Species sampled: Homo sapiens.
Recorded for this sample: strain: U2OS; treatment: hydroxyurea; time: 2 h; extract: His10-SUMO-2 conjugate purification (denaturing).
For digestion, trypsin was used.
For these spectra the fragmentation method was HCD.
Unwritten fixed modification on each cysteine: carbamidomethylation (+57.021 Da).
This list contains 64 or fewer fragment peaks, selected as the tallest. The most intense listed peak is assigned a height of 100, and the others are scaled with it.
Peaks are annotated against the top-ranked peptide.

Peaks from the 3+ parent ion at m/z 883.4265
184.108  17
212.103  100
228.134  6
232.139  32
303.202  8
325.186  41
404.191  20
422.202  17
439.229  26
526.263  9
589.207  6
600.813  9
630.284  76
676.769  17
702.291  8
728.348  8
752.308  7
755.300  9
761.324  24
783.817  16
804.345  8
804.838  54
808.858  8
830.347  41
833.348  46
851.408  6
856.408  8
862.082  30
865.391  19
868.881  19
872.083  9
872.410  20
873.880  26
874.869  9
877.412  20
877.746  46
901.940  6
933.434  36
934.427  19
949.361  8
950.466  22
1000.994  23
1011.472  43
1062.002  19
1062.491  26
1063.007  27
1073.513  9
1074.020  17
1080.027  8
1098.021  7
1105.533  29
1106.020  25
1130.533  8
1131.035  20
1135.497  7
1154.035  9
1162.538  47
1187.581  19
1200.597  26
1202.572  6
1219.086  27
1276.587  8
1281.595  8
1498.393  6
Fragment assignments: 303.202 (y_3), 950.466 (y_8), 600.813 (y_10^2), 933.434 (y_16^2), 1011.472 (y_18^2), 1062.002 (y_19^2), 1162.538 (y_21^2), 1219.086 (y_22^2), 212.103 (b_2), 325.186 (b_3), 439.229 (b_4), 526.263 (b_5), 1130.533 (y_21-CH4SO^2), 1154.035 (y_21-NH3^2), 422.202 (b_4-NH3), 184.108 (a_2), 877.412 (prec-H2O^3), 877.746 (prec-NH3^3), 228.134 (NL internal), 1131.035 (y_21-CH4SO^2+i)
Assignment: PNLNSTGVNMM[Oxidation]SSVHLQQNNYGVK
Certainty: 55%
Other contenders: PNLNSTGVNM[Oxidation]MSSVHLQQNNYGVK [35%]
The peaks do not settle the modification site.
Protein: Activity-dependent neuroprotector homeobox protein (ADNP, Q9H2P0); Organism: Homo sapiens; Precursor neutral mass: 2647.258 Da